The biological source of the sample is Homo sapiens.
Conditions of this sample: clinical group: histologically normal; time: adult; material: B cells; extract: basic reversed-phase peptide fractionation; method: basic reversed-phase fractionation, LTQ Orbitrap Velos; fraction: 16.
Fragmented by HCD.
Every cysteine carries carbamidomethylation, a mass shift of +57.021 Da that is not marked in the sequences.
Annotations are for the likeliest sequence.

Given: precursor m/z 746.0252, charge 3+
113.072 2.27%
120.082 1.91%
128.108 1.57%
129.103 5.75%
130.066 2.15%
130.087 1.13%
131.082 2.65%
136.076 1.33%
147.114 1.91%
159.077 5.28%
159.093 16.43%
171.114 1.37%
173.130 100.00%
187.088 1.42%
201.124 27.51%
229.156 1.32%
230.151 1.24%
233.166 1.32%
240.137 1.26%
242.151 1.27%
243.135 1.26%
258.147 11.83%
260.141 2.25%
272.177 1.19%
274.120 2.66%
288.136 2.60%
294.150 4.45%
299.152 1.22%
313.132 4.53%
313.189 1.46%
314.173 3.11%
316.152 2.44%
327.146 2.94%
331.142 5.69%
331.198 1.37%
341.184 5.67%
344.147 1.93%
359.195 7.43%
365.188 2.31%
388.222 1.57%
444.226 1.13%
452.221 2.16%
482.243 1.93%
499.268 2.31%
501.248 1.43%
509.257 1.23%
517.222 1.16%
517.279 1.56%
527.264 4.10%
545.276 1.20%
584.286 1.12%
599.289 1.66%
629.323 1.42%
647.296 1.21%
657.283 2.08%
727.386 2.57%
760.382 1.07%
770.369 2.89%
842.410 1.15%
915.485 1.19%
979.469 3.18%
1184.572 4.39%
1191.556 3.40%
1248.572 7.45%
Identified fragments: 147.114 y1 +K, 294.150 y2 +M(+15.99), 365.188 y3 +A, 452.221 y4 +S, 599.289 y5 +F, 727.386 y6 +K, 842.410 y7 +D, 979.469 y8 +H, 1191.556 y10 +PD, 1248.572 y11 +G, 201.124 b2 +SL, 258.147 b3 +G, 359.195 b4 +T, 545.276 b5 +W, 129.103 y1-H2O, 130.087 y1-NH3, 388.222 y4-CH4SO, 1184.572 y11-CH4SO, 240.137 b3-H2O, 341.184 b4-H2O, 527.264 b5-H2O, 584.286 b6-H2O, 173.130 a2, 230.151 a3, 331.198 a4, 517.279 a5, 131.082 int. GT-CO, 159.077 int. GT, 171.114 int. LG, 260.141 int. TW-CO, 274.120 int. SW, 288.136 int. TW, 313.132 int. WGS-H2O, 331.142 int. WGS, 444.226 int. GSWI, 517.222 int. WGSW, 120.082 Imm-F, 159.093 Imm-W
Peptide call: SLGTWGSWIGPDHDKFSAM(+15.99)K [99%]
Modified residues: oxidation on M19
Bonds covered: 14 of 19
Order taken from the database: S1-L2, G6-I9, P11-D12